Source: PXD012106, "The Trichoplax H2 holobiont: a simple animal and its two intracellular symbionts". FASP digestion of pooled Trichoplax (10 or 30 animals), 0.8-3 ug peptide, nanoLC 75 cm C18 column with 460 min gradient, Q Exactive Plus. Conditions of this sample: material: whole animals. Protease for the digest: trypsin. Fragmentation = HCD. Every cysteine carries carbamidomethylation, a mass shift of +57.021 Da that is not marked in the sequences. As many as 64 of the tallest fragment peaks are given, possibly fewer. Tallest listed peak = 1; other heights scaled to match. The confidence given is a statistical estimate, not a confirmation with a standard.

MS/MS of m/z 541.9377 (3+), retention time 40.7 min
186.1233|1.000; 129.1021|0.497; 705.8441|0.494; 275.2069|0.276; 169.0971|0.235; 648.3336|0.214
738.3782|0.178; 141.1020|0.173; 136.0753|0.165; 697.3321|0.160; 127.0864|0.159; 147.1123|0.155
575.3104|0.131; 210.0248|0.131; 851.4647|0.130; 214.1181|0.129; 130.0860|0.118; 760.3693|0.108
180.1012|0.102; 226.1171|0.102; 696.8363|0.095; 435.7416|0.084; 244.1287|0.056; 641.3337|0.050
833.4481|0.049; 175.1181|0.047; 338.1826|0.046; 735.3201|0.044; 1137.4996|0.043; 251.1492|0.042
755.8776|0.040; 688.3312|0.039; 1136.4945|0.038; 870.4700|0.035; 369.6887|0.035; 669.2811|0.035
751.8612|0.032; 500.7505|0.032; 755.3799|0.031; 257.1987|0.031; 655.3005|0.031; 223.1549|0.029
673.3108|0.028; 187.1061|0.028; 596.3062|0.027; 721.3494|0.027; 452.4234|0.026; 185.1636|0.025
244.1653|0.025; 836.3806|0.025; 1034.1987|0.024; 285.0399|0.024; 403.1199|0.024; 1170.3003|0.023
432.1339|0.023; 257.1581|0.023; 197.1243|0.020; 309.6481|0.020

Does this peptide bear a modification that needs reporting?
No modifications to list.

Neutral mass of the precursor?
1622.791 Da; that is (m/z − 1.00728) times 3.

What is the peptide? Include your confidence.
1. NVDSNDKLYGQDKK (confidence 99%)

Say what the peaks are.
147.1123 is y1; 275.2069 is y2; 575.3104 is y5; 738.3782 is y6; 369.6887 is y6++; 851.4647 is y7; 648.3336 is y11++; 705.8441 is y12++; 755.3799 is y13++; 214.1181 is b2; 129.1021 is y1-H2O; 130.0860 is y1-NH3; 257.1987 is y2-H2O; 187.1061 is y3-NH3++; 721.3494 is y6-NH3; 833.4481 is y7-H2O; 596.3062 is y10-NH3++; 696.8363 is y12-H2O++; 697.3321 is y12-NH3++; 186.1233 is a2; 244.1287 is internal DK; 432.1339 is internal DSND; 136.0753 is Y immonium; 755.8776 is y13++ 13C

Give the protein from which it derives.
VPS35 endosomal protein-sorting factor-like (TRIADDRAFT_28863, B3S3Y7, Trichoplax adhaerens), residues 731 to 744.

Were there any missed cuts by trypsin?
Cleavage did not occur after K7 and K13; the total is 2.

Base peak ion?
m/z 186.1233 is labelled a2, which refers to the first 2 residues (NV), charge 1+, minus CO.